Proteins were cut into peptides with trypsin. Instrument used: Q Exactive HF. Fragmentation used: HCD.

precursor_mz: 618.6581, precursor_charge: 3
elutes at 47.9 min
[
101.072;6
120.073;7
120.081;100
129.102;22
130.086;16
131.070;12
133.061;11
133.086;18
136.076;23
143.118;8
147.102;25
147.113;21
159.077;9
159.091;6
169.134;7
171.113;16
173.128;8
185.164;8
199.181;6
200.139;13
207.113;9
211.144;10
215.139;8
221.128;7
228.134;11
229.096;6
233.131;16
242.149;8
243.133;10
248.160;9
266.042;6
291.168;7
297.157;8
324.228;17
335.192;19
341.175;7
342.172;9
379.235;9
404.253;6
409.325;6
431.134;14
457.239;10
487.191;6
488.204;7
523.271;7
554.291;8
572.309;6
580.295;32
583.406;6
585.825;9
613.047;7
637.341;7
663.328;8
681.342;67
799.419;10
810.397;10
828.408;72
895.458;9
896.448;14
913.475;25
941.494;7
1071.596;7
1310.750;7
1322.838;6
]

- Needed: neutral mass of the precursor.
  Mass (neutral) 1852.952 Da, computed as (m/z − 1.00728) × 3.

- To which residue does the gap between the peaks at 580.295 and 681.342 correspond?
  The observed gap, 101.047, agrees with the residue mass of threonine (T), 101.048.

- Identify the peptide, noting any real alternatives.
  LGLGSGSLNNLFTGSTSTK (99%)

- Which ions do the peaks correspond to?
  y1 147.113; y2 248.160; y3 335.192; y5 523.271; y6 580.295; y7 681.342; y7++ 341.175; y8 828.408; y9 941.494; b2 171.113; b7 572.309; b10 913.475; y1-H2O 129.102; y1-NH3 130.086; y7-H2O 663.328; y8-H2O 810.397; b7-H2O 554.291; b10-H2O 895.458; b10-NH3 896.448; a2 143.118; int(TG) 159.077; int(LN-CO) 200.139; int(LN) 228.134; Imm-F 120.081

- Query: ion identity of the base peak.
  The peak at m/z 120.081 belongs to Imm-F, i.e. the immonium ion of phenylalanine.

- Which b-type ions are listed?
  b2, b7 and b10.

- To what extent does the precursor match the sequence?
  Theoretical m/z = 618.6583, thus error = -0.3 ppm.